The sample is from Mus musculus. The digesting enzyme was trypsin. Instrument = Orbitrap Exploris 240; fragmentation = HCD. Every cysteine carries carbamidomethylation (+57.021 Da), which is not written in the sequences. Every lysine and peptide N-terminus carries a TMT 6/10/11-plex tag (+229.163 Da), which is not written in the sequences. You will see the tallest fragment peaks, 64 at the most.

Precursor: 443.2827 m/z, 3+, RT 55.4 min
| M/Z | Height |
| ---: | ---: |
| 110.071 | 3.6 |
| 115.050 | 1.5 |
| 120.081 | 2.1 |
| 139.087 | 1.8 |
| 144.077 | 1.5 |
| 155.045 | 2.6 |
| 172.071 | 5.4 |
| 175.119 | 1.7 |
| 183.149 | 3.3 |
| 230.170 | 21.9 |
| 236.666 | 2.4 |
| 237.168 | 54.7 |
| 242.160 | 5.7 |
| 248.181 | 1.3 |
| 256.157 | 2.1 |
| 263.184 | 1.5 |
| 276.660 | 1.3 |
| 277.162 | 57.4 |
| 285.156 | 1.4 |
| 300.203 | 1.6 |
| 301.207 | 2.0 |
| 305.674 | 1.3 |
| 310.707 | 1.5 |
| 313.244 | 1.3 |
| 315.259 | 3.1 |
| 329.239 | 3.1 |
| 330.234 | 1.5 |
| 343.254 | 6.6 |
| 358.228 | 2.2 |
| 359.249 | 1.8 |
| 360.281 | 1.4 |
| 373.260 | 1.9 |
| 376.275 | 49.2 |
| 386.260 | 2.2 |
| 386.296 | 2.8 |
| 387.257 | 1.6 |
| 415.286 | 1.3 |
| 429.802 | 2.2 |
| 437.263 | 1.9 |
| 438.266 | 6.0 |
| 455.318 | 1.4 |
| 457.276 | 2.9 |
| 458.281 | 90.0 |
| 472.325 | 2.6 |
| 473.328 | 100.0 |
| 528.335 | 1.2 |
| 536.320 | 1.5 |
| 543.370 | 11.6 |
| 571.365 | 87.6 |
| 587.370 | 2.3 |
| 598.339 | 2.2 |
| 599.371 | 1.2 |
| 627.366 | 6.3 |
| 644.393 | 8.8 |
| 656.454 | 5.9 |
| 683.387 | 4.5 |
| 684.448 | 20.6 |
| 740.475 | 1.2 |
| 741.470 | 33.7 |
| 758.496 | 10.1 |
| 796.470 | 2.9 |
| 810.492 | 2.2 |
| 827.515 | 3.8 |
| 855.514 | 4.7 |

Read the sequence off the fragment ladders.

The precursor at m/z 443.2827, charge 3+, has a neutral mass of 1326.826 Da.

y series, C-terminal residue first, counted from water plus a proton (19.018):
y1 376.275: +357.257 = K(+229.16)
y2 473.328: +97.053 = P
y3 587.370: +114.042 = N
y4 644.393: +57.023 = G
Last y -> MH+ (whole peptide): 683.44 = an unresolved gap

Reading from the N-terminal end, the b series starts at a proton (1.007):
b1 343.254: +342.247 = L/I with the terminal +229.16
b2 458.281: +115.027 = D
b3 571.365: +113.084 = L/I
b4 684.448: +113.083 = L/I
b5 741.470: +57.022 = G
b6 855.514: +114.044 = N
Taking water and the last b ion from MH+ leaves 454.31 = a mass that would fit K(+229.16) + P

Calculated mass 1326.828 Da; matched peptide LDLLGNPK. The masses do not tell L from I, so that choice is not read from the ladders.

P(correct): 99%
Labelled peaks:
m/z 144.077: int(GN-CO)
m/z 172.071: int(GN)
m/z 230.170: whole tag
m/z 237.168: y2++
m/z 285.156: int(LGN)
m/z 315.259: a1+
m/z 343.254: b1+
m/z 359.249: y1-NH3+
m/z 376.275: y1+
m/z 455.318: y2-H2O+
m/z 458.281: b2+
m/z 473.328: y2+
m/z 543.370: a3+
m/z 571.365: b3+
m/z 587.370: y3+
m/z 627.366: y4-NH3+
m/z 644.393: y4+
m/z 656.454: a4+
m/z 684.448: b4+
m/z 741.470: b5+
m/z 827.515: a6+
m/z 855.514: b6+